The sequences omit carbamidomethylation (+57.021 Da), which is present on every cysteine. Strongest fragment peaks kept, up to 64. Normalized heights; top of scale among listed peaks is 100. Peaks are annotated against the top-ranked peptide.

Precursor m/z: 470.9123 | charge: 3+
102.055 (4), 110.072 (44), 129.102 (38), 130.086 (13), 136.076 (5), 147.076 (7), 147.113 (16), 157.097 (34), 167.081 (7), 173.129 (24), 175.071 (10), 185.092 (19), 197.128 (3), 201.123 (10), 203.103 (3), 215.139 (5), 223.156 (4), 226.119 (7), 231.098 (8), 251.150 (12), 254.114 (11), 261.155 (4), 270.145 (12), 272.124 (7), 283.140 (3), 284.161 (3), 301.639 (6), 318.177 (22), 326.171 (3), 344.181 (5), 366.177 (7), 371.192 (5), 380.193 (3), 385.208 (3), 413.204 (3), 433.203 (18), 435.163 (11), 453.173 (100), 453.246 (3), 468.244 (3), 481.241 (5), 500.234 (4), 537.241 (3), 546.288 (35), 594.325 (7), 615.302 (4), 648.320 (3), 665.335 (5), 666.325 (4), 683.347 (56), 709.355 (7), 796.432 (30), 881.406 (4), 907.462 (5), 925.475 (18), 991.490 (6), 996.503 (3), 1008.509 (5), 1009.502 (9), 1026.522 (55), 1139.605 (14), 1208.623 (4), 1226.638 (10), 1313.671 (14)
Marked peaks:
147.113	y1+ +K
261.155	y2+ +N
318.177	y3+ +G
433.203	y4+ +D
546.288	y5+ +L
683.347	y6+ +H
796.432	y7+ +L
925.475	y8+ +E
1026.522	y9+ +T
1139.605	y10+ +L
1226.638	y11+ +S
1313.671	y12+ +S
185.092	b2+ +PS
272.124	b3+ +S
385.208	b4+ +L
615.302	b6+ +TE
129.102	y1-H2O+
130.086	y1-NH3+
665.335	y6-H2O+
666.325	y6-NH3+
907.462	y8-H2O+
1008.509	y9-H2O+
1009.502	y9-NH3+
1208.623	y11-H2O+
167.081	b2-H2O+
254.114	b3-H2O+
468.244	b5-H2O+
157.097	a2+
147.076	internal SS-CO
173.129	internal SL-CO
175.071	internal SS
197.128	internal LT-H2O
201.123	internal SL
203.103	internal TE-CO
215.139	internal LT
223.156	internal LH-CO
231.098	internal TE
251.150	internal LH
326.171	internal LTE-H2O
344.181	internal LTE
366.177	internal HLD
380.193	internal ELH
481.241	internal TELH
102.055	imm. E
110.072	imm. H
Candidates, best first: {"PSSLTELHLDGNK": "99%"}
Theoretical neutral mass: 1409.7151 Da | Bonds covered: 12 of 12 | Termini: one end was not made by the enzyme

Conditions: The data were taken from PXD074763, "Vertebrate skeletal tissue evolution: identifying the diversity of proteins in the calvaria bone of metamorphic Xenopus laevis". The sample analysed here came from Xenopus laevis. Recorded for this sample: material: calvaria bone (frontoparietal); time: stage NF60 (metamorphic tadpole). The digesting enzyme was trypsin. The instrument used was Q Exactive HF-X. Fragment peaks have been charge-reduced to 1+ wherever their charge could be determined.